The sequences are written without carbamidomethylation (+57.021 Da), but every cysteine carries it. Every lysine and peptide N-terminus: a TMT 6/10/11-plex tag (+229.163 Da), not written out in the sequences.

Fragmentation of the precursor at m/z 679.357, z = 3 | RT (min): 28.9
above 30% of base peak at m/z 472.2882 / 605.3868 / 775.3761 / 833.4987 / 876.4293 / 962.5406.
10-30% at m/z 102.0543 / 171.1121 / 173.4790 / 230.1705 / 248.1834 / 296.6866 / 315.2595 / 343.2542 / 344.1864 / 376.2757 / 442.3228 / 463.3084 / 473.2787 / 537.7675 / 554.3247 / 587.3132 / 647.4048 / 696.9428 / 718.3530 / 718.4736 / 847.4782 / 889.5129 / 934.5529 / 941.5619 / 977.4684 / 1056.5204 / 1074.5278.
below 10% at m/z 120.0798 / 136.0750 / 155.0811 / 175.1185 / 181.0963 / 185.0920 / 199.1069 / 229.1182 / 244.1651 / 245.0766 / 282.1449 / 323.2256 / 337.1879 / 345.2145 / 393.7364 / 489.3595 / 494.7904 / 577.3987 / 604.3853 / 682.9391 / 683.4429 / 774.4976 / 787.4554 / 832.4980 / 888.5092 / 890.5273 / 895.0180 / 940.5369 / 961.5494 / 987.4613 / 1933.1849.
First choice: IVYLDEPTTGMDPISR, probability 0.99
PTMs: only the fixed ones
Matched intensity: 66%
From protein: ABC transporter domain-containing protein (CHLRE_14g613950v5, A0A2K3CXF5)
Protein positions: 671-686
Measured neutral mass: 2035.049 Da
Order not shown by the fragments: P13-S15
Fragment annotation:
* 102.0543 = E immonium
* 136.0750 = Y immonium
* 171.1121 = internal PT-CO
* 175.1185 = y_1+
* 181.0963 = internal PT-H2O
* 199.1069 = internal PT
* 229.1182 = internal LD
* 230.1705 = intact tag
* 245.0766 = internal DE
* 315.2595 = a_1+
* 343.2542 = b_1+
* 442.3228 = b_2+
* 472.2882 = y_4+
* 537.7675 = y_10++
* 577.3987 = a_3+
* 587.3132 = y_5+
* 605.3868 = b_3+
* 718.3530 = y_6+
* 718.4736 = b_4+
* 775.3761 = y_7+
* 833.4987 = b_5+
* 876.4293 = y_8+
* 962.5406 = b_6+
* 977.4684 = y_9+
* 1056.5204 = y_10-H2O+
* 1074.5278 = y_10+

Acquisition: Sample species: Chlamydomonas reinhardtii. The protease used was trypsin. Instrument: Orbitrap Fusion, HCD.